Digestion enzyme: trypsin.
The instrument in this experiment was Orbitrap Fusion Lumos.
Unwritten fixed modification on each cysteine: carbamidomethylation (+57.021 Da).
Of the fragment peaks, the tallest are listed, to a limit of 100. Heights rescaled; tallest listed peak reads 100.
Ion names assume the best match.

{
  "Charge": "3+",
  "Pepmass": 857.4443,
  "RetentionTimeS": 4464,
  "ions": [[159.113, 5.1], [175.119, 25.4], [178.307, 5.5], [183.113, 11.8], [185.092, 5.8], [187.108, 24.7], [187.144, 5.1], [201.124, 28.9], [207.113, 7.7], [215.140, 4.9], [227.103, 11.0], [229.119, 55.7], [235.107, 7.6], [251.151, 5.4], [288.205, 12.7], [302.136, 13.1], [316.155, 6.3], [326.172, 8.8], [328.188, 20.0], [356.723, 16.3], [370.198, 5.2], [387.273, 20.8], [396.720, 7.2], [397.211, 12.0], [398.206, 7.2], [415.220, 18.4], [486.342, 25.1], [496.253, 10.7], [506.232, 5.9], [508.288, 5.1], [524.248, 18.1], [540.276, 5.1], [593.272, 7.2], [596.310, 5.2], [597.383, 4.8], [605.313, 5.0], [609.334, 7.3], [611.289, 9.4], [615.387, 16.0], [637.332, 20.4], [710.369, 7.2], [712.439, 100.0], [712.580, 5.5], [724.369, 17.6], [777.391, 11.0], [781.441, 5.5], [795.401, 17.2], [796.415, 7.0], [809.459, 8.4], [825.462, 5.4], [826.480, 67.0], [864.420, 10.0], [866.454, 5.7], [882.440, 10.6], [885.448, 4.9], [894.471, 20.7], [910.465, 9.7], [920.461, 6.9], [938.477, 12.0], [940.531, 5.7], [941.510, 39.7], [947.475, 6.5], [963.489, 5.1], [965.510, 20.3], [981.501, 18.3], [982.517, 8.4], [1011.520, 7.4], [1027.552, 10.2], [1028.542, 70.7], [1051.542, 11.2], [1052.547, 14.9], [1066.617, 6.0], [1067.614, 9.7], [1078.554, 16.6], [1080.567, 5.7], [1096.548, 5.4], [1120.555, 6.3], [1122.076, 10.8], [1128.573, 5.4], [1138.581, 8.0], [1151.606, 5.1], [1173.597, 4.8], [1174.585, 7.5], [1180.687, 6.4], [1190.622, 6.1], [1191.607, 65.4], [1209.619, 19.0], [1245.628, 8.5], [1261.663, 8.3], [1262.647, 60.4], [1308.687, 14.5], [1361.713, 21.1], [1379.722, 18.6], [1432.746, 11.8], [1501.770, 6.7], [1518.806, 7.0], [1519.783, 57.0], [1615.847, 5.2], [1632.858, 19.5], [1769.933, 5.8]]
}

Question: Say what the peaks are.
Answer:
- 159.113: VS-CO internal
- 175.119: y1
- 185.092: SP internal
- 187.108: VS internal
- 201.124: a2
- 207.113: AY-CO internal
- 227.103: PE internal
- 229.119: b2
- 235.107: AY internal
- 251.151: HI internal
- 288.205: y2
- 302.136: DVS internal
- 326.172: PEV internal
- 328.188: b3
- 356.723: y6++
- 387.273: y3
- 397.211: b4-H2O
- 415.220: b4
- 486.342: y4
- 524.248: PSTTH internal
- 596.310: y10++
- 605.313: b12++
- 615.387: y5
- 637.332: PSTTHI internal
- 712.439: y6
- 809.459: y7-NH3
- 826.480: y7
- 864.420: b17-NH3++
- 920.461: b9-H2O
- 941.510: y8
- 1011.520: y9-NH3
- 1028.542: y9
- 1051.542: b10
- 1078.554: y20++
- 1122.076: y21++
- 1138.581: b11
- 1173.597: y10-H2O
- 1174.585: y10-NH3
- 1191.607: y10
- 1209.619: b12
- 1245.628: y11-NH3
- 1262.647: y11
- 1308.687: b13
- 1361.713: y12
- 1379.722: b14
- 1432.746: y13
- 1501.770: y14-H2O
- 1519.783: y14
- 1615.847: y15-NH3
- 1632.858: y15
- 1769.933: y16

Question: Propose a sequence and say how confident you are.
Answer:
  LDVSPSTTHISAVAYSN[+0.9840]NPEVVLR	98%

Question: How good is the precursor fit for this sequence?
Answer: The calculated m/z comes out at 857.4414, for an error of +3.4 ppm.

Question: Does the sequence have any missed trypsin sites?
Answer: No, none.